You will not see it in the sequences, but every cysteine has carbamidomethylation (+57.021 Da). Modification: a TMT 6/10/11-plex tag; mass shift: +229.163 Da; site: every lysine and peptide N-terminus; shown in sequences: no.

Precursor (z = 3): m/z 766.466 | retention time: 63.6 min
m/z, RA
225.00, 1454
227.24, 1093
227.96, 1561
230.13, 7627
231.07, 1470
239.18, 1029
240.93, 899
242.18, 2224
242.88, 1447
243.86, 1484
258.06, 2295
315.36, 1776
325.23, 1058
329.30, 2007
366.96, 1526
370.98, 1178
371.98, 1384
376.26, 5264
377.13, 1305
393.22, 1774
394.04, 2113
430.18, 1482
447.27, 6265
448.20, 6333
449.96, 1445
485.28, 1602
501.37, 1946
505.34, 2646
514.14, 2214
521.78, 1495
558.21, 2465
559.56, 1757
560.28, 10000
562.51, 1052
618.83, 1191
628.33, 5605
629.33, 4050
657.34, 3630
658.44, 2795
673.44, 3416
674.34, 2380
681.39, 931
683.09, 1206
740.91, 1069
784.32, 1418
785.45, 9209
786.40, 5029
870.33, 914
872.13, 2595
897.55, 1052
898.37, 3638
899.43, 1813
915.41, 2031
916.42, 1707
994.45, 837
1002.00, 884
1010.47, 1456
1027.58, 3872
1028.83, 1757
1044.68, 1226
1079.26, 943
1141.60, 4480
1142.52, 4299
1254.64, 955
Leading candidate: LGTGVQLENLQELLLAK 0.99
Modifications: only the fixed ones
Theoretical neutral mass: 2296.3772 Da
Species: Mus musculus
Residues whose order the peaks leave open: L1-T3, L7-E8, E12-L13
Annotated peaks:
y(1): 376.26
y(2): 447.27
y(3): 560.28
y(4): 673.44
y(6): 915.41
y(13)^2: 870.33
b(3): 501.37
b(4): 558.21
b(5): 657.34
b(6): 785.45
b(8): 1027.58
b(9): 1141.60
b(10): 1254.64
b(10)^2: 628.33
y(2)-NH3: 430.18
y(6)-H2O: 897.55
b(8)-H2O^2: 505.34
b(9)-H2O^2: 562.51
b(10)-H2O^2: 618.83
y(1) M+1: 377.13
b(6) M+1: 786.40

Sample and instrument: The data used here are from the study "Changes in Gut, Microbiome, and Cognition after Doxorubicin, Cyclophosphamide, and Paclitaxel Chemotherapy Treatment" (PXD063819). Species sampled: Mus musculus. Mice were treated with chemotherapy (doxorubicin, cyclophosphamide and paclitaxel) to relate intestinal inflammation, gut microbiome changes and cognitive changes. Proteins were quantified in one TMT multiplex combining treated and control samples, split into basic-pH super-fractions. Digestion of the proteins employed trypsin. Spectra were acquired on Orbitrap Eclipse. Fragment m/z values are accurate only to about 0.5.